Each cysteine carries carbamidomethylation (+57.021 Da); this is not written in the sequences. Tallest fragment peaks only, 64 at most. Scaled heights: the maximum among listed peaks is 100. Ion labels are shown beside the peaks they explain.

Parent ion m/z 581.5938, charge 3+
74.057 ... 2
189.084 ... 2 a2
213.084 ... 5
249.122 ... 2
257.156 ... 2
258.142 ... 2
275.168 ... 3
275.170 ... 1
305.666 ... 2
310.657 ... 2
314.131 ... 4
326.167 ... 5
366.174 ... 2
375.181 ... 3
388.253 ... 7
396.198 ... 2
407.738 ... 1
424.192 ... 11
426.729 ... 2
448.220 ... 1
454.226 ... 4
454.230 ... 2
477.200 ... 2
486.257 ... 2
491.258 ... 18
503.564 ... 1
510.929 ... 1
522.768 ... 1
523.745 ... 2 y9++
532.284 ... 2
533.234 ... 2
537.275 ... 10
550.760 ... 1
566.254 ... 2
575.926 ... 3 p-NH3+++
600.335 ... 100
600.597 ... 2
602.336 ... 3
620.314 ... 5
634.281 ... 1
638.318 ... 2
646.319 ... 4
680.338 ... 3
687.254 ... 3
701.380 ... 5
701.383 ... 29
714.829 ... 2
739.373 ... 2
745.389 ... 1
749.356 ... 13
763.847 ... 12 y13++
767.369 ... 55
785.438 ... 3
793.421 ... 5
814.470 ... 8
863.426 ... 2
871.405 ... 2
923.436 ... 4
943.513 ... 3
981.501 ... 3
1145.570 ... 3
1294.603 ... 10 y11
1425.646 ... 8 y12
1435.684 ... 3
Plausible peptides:
1) DTTMTFVEGEDDARR - highly likely
Chemical formula: C70H111N21O29S
Monoisotopic mass: 1741.7577 Da
Mass error: +1.1 ppm
Bond coverage: 4 of 14
From protein: Replication factor A small subunit (CPM_0412, A0A1N5T2G0)
Protein positions: 18-32
Measured neutral mass: 1741.760 Da

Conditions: Source species: Cuniculiplasma divulgatum. Recorded for this sample: strain: S5 (JCM 30642T); material: cells; medium: modified DSMZ medium 88. The enzyme used for digestion was trypsin.